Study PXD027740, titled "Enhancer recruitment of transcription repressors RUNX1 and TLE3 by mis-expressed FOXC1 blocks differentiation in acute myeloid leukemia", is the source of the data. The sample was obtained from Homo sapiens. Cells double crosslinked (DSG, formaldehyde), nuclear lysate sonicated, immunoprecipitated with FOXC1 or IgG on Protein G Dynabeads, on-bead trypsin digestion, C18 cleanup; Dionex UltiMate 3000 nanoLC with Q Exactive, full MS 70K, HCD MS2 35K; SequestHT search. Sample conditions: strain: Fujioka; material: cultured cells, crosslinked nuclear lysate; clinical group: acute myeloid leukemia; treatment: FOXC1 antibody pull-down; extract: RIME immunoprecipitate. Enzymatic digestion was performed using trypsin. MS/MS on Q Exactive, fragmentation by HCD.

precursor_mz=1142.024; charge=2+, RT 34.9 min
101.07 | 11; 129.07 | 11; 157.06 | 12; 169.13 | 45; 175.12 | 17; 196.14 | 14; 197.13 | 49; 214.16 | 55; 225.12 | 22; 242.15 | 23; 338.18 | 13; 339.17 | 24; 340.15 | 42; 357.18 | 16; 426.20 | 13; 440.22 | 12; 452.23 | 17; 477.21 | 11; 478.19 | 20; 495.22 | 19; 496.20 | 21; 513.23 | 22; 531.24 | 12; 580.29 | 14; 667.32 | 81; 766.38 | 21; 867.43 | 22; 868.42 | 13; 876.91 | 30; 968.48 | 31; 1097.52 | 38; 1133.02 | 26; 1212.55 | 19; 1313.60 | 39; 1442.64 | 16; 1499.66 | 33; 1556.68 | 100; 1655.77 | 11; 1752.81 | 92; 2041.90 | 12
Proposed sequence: QIDSSPVGGETDETTVSQNYR
Confidence in the match: 99%
Mods: none
Chemical formula: C93H147N27O40
Monoisotopic mass: 2282.0299 Da
Explained intensity: 89%
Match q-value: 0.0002
Neutral mass: 2282.033 Da
Assigned peaks: 101.07 [a(1)+] | 169.13 [internal PV-CO] | 175.12 [y(1)+] | 197.13 [internal PV] | 214.16 [a(2)+] | 225.12 [b(2)-NH3+] | 242.15 [b(2)+] | 338.18 [y(2)+] | 339.17 [b(3)-H2O+] | 340.15 [b(3)-NH3+] | 357.18 [b(3)+] | 426.20 [b(4)-H2O+] | 440.22 [internal PVGGE] | 452.23 [y(3)+] | 513.23 [b(5)-H2O+] | 531.24 [b(5)+] | 580.29 [y(4)+] | 667.32 [y(5)+] | 766.38 [y(6)+] | 867.43 [y(7)+] | 876.91 [y(16)++] | 968.48 [y(8)+] | 1097.52 [y(9)+] | 1133.02 [precursor-H2O++] | 1212.55 [y(10)+] | 1313.60 [y(11)+] | 1442.64 [y(12)+] | 1499.66 [y(13)+] | 1556.68 [y(14)+] | 1655.77 [y(15)+] | 1752.81 [y(16)+] | 2041.90 [y(19)+]